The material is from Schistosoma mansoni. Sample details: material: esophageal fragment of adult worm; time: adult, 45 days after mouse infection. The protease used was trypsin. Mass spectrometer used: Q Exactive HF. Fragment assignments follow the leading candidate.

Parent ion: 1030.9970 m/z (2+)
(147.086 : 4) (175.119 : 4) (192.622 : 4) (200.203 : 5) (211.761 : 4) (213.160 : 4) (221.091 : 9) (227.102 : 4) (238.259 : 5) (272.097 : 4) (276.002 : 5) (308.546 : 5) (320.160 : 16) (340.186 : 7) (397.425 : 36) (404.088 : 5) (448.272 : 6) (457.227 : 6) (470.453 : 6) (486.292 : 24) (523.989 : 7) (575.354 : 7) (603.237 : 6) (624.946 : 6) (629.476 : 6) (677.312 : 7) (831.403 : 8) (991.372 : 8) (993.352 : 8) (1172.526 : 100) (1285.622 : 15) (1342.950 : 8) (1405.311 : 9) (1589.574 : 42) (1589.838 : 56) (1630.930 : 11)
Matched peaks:
ion	m/z
y4	486.292
y7	831.403
y10	1172.526
y11	1285.622
b2	221.091
b3	320.160
int. EIP	340.186
int. VLDE	457.227
Putative peptide: YGVVLDEIPEDTDEPELK
Match confidence: fairly confident, 90%
Monoisotopic mass: 2059.9837 Da | Mass error: -2.1 ppm | Explained intensity: 40% | Bond coverage: 6 of 17 | From protein: Coatomer subunit epsilon (G4VG55) | Order not fixed by the main ion series: Y1-G2, V4-E7, P9-D11, T12-E14, P15-K18